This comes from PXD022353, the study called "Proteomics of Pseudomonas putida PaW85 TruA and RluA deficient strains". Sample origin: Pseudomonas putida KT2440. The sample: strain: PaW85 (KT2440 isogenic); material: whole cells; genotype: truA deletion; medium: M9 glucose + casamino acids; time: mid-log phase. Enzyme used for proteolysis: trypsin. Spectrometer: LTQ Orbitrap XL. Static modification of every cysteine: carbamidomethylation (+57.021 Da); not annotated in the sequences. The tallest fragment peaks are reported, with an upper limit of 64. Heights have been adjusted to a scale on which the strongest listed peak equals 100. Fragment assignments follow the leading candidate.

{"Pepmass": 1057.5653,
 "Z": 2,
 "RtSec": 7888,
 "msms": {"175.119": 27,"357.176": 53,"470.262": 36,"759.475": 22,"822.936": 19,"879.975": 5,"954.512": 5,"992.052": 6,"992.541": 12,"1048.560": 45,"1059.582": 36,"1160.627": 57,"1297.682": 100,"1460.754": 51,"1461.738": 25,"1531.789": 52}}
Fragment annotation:
175.12 y1 +R
759.48 y6
1059.58 y9 +GQD
1160.63 y10 +T
1297.68 y11 +H
1460.75 y12 +Y
1531.79 y13 +A
822.94 y14^2 +L
357.18 b3 +LNE
470.26 b4 +L
954.51 b8
1048.56 precursor-18^2
Best hit: LNELLAYHTGQDLETIKR
Conf.: 99%
Lower-ranked matches: none in contention
Theoretical neutral mass: 2113.1168 Da
Mass error: -0.3 ppm
Share of listed intensity explained: 91%
Neutral mass: 2113.116 Da
Residues the ladder does not order: L1-E3, G10-D12, L13-K17